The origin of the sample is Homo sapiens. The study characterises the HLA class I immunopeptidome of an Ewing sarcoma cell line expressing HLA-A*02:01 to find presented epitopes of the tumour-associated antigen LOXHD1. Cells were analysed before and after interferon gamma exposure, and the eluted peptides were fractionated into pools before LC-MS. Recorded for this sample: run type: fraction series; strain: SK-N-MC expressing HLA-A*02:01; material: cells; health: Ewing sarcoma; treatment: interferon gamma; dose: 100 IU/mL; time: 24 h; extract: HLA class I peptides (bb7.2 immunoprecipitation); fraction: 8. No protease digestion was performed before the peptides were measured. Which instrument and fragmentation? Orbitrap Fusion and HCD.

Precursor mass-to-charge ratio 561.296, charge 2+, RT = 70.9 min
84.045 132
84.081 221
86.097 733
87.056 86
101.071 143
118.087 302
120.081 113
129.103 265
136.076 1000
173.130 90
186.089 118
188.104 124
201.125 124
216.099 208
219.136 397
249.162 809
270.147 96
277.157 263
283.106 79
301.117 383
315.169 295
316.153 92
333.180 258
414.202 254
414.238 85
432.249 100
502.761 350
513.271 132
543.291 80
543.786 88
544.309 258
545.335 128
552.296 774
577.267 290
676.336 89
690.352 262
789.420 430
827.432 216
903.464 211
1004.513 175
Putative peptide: YIDGQLVNTV (high, 99%)
Calculated mass: 1120.5764 Da
Intensity explained: 82%
Bond coverage: 6 of 9
Stretches of unproven order: Y1-I2, D3-Q5
What each peak is: 136.076 -> imm. Y, 249.162 -> a(2), 552.296 -> precursor-18(2+), 86.097 -> imm. L/I, 789.420 -> b(7), 219.136 -> y(2), 301.117 -> int(DGQ), 118.087 -> y(1), 315.169 -> y(3)-18, 577.267 -> b(5), 277.157 -> b(2), 690.352 -> b(6), 333.180 -> y(3), 414.202 -> int(IDGQ), 827.432 -> y(8)-18, 903.464 -> b(8), 216.099 -> int(NT), 1004.513 -> b(9), 101.071 -> imm. Q, 84.045 -> imm. Q-17, 545.335 -> y(5), 188.104 -> int(NT-28), 201.125 -> y(2)-18, 186.089 -> int(GQ), 432.249 -> y(4), 316.153 -> y(3)-17, 87.056 -> imm. N, 414.238 -> y(4)-18